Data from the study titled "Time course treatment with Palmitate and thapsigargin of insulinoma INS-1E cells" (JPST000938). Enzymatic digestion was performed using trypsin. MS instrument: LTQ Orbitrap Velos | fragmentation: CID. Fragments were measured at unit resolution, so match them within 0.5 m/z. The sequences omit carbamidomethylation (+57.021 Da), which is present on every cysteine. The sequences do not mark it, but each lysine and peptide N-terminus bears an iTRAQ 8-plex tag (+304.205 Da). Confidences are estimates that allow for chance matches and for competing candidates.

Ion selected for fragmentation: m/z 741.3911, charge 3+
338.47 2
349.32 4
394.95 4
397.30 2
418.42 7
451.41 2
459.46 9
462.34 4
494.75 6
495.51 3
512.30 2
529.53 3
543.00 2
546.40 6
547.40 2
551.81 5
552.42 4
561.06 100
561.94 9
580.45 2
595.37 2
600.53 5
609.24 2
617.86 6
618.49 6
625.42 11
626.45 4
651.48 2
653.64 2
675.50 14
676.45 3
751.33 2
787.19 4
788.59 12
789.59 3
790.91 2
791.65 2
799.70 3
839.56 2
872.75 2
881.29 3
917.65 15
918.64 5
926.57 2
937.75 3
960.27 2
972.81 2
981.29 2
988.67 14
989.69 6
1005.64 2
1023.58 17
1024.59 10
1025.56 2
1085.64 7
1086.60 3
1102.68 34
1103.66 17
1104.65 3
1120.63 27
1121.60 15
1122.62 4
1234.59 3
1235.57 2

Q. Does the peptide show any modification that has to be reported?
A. Nope.

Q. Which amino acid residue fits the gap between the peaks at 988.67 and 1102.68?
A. Subtraction gives 114.01, which matches the residue mass of asparagine (N) (114.04).

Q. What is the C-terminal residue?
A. Arginine, R.

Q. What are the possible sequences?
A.
1. LQELEANPPSDVYLSSR - 0.99

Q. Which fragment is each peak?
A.
* 349.32 = y3
* 418.42 = b1
* 459.46 = b5(2+)
* 462.34 = y4
* 512.30 = y9(2+)
* 546.40 = b2
* 547.40 = b2 M+1
* 561.06 = y10(2+)
* 600.53 = b8(2+)
* 617.86 = y11(2+)
* 625.42 = y5
* 626.45 = y5 M+1
* 675.50 = b3
* 676.45 = b3 M+1
* 788.59 = b4
* 789.59 = b4 M+1
* 917.65 = b5
* 918.64 = b5 M+1
* 926.57 = y8
* 937.75 = b14(2+)
* 988.67 = b6
* 989.69 = b6 M+1
* 1023.58 = y9
* 1085.64 = b7-NH3
* 1086.60 = b7-NH3 M+1
* 1102.68 = b7
* 1103.66 = b7 M+1
* 1120.63 = y10
* 1121.60 = y10 M+1
* 1234.59 = y11
* 1235.57 = y11 M+1